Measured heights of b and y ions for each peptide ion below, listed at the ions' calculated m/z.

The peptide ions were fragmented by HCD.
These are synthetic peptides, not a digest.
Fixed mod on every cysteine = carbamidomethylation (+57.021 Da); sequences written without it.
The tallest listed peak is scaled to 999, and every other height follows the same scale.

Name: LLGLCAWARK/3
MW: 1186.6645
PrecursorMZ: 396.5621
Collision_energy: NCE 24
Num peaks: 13
147.113 20 y1
227.175 70 b2
284.197 10 b3
303.214 20 y2
374.251 60 y3
396.203 240 y6++
452.745 70 y7++
481.255 999 y8++
537.797 480 y9++
560.330 130 y4
631.367 150 y5
791.398 150 y6
961.504 10 y8

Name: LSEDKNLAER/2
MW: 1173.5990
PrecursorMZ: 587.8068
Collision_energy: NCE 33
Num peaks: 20
175.119 173 y1
201.123 136 b2
304.162 49 y2
330.166 12 b3
365.714 86 y6++
375.199 148 y3
423.227 173 y7++
445.193 49 b4
487.749 185 y8++
488.283 136 y4
531.265 999 y9++
602.326 419 y5
687.331 37 b6
730.421 210 y6
800.415 25 b7
845.448 321 y7
871.452 12 b8
974.490 234 y8
1000.495 12 b9
1061.522 148 y9

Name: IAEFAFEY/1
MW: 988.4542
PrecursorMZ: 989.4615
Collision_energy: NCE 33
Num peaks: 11
182.081 50 y1
185.128 749 b2
311.124 110 y2
314.171 999 b3
458.192 110 y3
461.239 410 b4
529.229 20 y4
532.277 380 b5
676.298 20 y5
679.345 90 b6
808.388 20 b7

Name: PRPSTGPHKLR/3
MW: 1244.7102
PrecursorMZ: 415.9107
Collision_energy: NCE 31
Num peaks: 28
175.119 300 y1
219.627 20 b4++
254.161 330 b2
270.150 20 b5++
277.182 180 y4++
288.203 320 y2
298.661 120 b6++
325.708 380 y5++
347.188 70 b7++
354.219 160 y6++
404.743 70 y7++
415.717 210 b8++
416.298 969 y3
438.246 50 b4
448.259 110 y8++
479.764 220 b9++
496.785 490 y9++
536.307 100 b10++
539.294 60 b5
553.357 639 y4
574.836 20 y10++
596.315 999 b6
650.410 120 y5
693.368 50 b7
707.431 100 y6
808.479 30 y7
830.427 20 b8
895.511 70 y8

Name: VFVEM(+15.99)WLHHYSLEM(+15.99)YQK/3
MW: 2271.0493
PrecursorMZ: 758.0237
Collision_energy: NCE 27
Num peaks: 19
147.113 40 y1
247.144 639 b2
346.213 80 b3
598.289 40 b9++
607.779 80 y9++
676.309 400 y10++
714.313 80 y5
732.851 80 y11++
825.890 120 y12++
827.397 40 y6
844.401 40 b13++
899.408 160 y13++
914.429 120 y7
917.918 40 b14++
963.929 440 y14++
1013.464 999 y15++
1077.492 80 y8
1086.998 160 y16++
1214.551 40 y9

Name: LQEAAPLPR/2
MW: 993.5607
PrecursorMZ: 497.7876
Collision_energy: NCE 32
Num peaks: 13
175.119 80 y1
241.658 50 y4++
242.150 370 b2
272.172 80 y2
371.193 80 b3
385.256 20 y3
441.246 10 y8++
442.230 20 b4
482.309 470 y4
553.346 210 y5
624.383 390 y6
753.425 999 y7
881.484 40 y8

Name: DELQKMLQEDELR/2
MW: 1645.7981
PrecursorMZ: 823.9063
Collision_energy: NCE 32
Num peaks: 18
175.119 375 y1
245.077 999 b2
288.203 225 y2
358.161 412 b3
417.246 187 y3
486.219 100 b4
532.273 100 y4
581.300 150 y9++
645.330 100 y10++
661.315 100 y5
701.872 112 y11++
745.355 175 b6
789.374 312 y6
858.439 62 b7
902.458 475 y7
1033.498 712 y8
1161.593 400 y9
1289.652 112 y10

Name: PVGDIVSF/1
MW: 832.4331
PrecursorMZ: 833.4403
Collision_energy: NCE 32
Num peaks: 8
197.128 150 b2
253.118 20 y2
254.150 100 b3
352.187 10 y3
369.177 999 b4
482.261 460 b5
581.329 150 b6
668.361 40 b7

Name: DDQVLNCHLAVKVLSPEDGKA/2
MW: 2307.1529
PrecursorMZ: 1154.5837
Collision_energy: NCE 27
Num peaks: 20
275.171 285 y3
359.120 285 b3
390.198 143 y4
458.188 285 b4
616.294 999 y6
703.326 571 y7
816.410 285 y8
869.451 143 y16++
915.478 285 y9
925.993 285 y17++
982.405 143 b8
1017.502 714 b18++
1039.557 428 y19++
1043.573 285 y10
1095.489 285 b9
1097.070 428 y20++
1110.060 856 b20++
1166.526 285 b10
1213.679 143 y12
1265.594 285 b11

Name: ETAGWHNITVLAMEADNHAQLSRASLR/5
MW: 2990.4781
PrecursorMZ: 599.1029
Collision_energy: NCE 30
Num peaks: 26
175.119 120 y1
231.098 50 b2
375.235 10 y3
380.220 20 y10+++
418.234 70 y11+++
446.272 20 y4
456.576 50 y12+++
465.778 50 y8++
480.255 270 y13+++
501.296 200 y9++
523.269 300 y14+++
555.272 60 b10++
566.950 729 y15+++
569.826 160 y10++
590.629 679 y16+++
626.847 529 y11++
628.323 310 y17+++
661.346 50 y18+++
684.361 410 y12++
719.879 899 y13++
784.400 999 y14++
849.921 589 y15++
878.450 20 y23+++
885.439 529 y16++
941.981 200 y17++
991.515 20 y18++

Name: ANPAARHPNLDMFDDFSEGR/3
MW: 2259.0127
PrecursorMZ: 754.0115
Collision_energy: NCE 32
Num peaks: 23
175.119 76 y1
186.087 417 b2
232.140 228 y2
283.140 25 b3
448.215 152 y4
465.239 139 b9++
579.294 278 b11++
581.315 152 b6
595.283 582 y5
644.814 89 b12++
710.310 493 y6
718.374 392 b7
771.830 152 y13++
825.337 544 y7
833.376 38 b15++
953.929 202 y16++
972.406 443 y8
989.447 202 y17++
1037.974 999 y18++
1103.446 379 y9
1218.473 253 y10
1331.557 114 y11
1445.600 38 y12